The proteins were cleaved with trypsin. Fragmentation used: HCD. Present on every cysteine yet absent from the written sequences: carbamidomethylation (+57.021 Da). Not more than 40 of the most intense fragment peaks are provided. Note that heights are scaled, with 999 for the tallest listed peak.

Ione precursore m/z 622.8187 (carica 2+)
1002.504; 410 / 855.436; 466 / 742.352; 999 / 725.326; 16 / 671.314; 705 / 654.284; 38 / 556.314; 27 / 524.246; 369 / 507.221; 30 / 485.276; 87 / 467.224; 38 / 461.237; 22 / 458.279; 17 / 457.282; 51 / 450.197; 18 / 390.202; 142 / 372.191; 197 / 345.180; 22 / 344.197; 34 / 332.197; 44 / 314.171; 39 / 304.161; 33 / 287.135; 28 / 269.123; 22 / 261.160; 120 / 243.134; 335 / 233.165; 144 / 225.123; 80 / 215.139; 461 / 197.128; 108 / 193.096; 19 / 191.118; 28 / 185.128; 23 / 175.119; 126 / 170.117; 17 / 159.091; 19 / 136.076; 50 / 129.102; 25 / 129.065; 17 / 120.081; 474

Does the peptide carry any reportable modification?
Modifications to report: none.

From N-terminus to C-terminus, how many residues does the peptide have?
The peptide is 10 residues long.

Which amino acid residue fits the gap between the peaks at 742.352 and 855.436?
They sit 113.084 apart, and that matches leucine or isoleucine (L/I) (residue mass 113.084).

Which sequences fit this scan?
ELFLAFGYER
Match confidence: secure

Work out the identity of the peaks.
120.081: Imm-F, 136.076: Imm-Y, 175.119: y1, 185.128: LA internal, 215.139: a2, 225.123: b2-H2O, 233.165: LF-CO internal, 243.134: b2, 261.160: LF internal, 287.135: y2-NH3, 304.161: y2, 332.197: FLA internal, 372.191: b3-H2O, 390.202: b3, 450.197: y3-NH3, 467.224: y3, 485.276: b4-H2O, 507.221: y4-NH3, 524.246: y4, 556.314: b5-H2O, 654.284: y5-NH3, 671.314: y5, 725.326: y6-NH3, 742.352: y6, 855.436: y7, 1002.504: y8